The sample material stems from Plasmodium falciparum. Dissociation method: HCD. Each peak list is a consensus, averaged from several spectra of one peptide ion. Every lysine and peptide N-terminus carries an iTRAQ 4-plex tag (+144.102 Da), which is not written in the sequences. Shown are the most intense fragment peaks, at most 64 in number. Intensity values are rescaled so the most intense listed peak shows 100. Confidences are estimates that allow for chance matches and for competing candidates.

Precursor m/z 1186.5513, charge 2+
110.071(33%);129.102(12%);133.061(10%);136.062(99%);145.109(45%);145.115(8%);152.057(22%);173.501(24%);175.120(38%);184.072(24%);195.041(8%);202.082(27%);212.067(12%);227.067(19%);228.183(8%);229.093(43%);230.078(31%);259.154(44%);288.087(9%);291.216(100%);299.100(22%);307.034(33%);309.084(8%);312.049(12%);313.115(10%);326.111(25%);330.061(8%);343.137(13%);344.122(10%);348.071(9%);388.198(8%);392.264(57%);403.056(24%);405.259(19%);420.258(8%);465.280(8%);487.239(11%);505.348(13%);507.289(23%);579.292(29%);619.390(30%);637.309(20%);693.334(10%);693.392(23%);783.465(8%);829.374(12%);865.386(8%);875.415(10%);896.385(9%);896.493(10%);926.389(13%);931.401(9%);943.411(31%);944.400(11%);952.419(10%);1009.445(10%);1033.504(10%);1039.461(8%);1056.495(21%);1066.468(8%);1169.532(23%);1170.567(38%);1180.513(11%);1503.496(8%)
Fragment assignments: 145.109 (intact tag), 259.154 (b1), 291.216 (y1), 343.137 (int NNN), 388.198 (b2), 392.264 (y2), 505.348 (y3), 619.390 (y4), 896.493 (y6), 931.401 (b7)
Peptide candidates:
1) NESNNNNSENTNNYNITK (90%)
Molecular formula: C89[13C]6H150N30[15N]2O39 | Residues whose order the peaks leave open: S3-N7, S8-N12, N13-Y14